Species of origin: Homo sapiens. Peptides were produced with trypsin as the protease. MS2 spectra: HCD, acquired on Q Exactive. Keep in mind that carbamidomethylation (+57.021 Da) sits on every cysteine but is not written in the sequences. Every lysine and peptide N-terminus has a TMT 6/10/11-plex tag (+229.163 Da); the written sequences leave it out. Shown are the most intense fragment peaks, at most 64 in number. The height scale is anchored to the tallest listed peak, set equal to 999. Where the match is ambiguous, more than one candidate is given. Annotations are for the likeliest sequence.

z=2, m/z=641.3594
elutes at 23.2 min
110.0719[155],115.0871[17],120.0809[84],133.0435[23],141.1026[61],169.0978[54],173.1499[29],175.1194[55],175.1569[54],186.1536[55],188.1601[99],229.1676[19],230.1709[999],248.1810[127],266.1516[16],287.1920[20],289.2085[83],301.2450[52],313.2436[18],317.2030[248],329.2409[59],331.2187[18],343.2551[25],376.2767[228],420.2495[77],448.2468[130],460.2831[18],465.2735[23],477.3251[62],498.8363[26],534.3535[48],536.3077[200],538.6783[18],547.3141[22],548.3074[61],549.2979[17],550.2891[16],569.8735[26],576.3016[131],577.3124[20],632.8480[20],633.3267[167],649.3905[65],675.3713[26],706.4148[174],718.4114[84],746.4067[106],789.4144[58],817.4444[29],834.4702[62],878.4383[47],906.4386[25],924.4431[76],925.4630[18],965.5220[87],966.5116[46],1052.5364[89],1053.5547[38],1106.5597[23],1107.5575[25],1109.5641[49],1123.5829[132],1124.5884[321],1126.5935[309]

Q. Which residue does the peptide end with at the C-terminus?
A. The residue is lysine (K).

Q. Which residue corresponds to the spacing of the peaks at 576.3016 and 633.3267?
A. Taking the difference yields 57.0251, in agreement with glycine (G), residue mass 57.0215.

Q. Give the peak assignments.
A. 376.28 y1, 536.31 y2, 649.39 y3, 706.41 y4, 834.47 y5, 965.52 y6, 317.20 b1, 448.25 b2, 576.30 b3, 633.33 b4, 746.41 b5, 906.44 b6, 817.44 y5-17, 289.21 a1, 420.25 a2, 548.31 a3, 718.41 a5, 632.85 prec-17(2+), 133.04 C(cam) immonium, 230.17 intact tag

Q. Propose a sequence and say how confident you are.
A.
- SMQGLCK (0.99)

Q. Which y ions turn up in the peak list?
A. y1, y2, y3, y4, y5 and y6.

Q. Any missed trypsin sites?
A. Zero.